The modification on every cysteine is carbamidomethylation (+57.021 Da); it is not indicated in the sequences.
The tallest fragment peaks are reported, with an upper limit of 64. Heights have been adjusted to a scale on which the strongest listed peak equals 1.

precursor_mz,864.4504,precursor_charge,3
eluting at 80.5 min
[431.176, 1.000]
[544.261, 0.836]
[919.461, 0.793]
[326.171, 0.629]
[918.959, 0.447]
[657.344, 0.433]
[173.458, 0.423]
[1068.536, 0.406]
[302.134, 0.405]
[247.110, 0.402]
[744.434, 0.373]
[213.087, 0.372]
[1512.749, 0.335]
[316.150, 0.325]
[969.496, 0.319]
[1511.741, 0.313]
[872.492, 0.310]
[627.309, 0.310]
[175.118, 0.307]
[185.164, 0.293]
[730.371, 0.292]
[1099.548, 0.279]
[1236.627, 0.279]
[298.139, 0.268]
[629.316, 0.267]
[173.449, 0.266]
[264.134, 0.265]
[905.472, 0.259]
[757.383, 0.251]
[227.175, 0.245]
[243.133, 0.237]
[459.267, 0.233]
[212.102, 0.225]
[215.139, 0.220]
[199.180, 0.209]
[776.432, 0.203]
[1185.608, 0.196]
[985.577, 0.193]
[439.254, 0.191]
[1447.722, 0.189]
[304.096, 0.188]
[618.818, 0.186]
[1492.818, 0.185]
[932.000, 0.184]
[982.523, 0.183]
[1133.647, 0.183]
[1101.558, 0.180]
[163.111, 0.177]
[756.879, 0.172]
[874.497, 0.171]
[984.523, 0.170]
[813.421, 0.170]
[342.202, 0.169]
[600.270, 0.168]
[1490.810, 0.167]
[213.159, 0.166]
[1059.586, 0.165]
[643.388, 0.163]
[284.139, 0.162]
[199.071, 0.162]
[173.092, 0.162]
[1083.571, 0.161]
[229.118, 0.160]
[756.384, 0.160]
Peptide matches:
- QYPVEIPGVSNQFFLQTALNAVR (0.90)
Formula: C119H183N31O34
Monoisotopic mass: 2590.3544 Da
Precursor error: -9.6 ppm
Cleavages seen: 7 of 22
Source protein: Probable ATP-dependent transporter SufC (sufC, P77499)
Taxon: Escherichia coli
Measured neutral mass: 2590.329 Da
Peptide ends: one end was not made by the enzyme
Residues the ladder does not order: Q1-I6, P7-F14, A18-L19, N20-V22
Peak identities: y_1 = 175.12, a_2 = 264.13, y_4 = 459.27, b_5-NH3 = 600.27, y_6 = 643.39, b_6 = 730.37, y_7 = 744.43, y_8 = 872.49, y_9 = 985.58

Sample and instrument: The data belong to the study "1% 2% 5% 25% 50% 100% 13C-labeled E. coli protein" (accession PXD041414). The biological source of the sample is Escherichia coli. Sample conditions: material: cells; medium: M9 minimal medium with glucose; extract: TCA-acetone protein extract, FASP tryptic digest; treatment: 13C-glucose labelling; dose: 5% 13C atom abundance. The proteins were cleaved with trypsin. Instrument used: Orbitrap Fusion. Fragmentation used: HCD.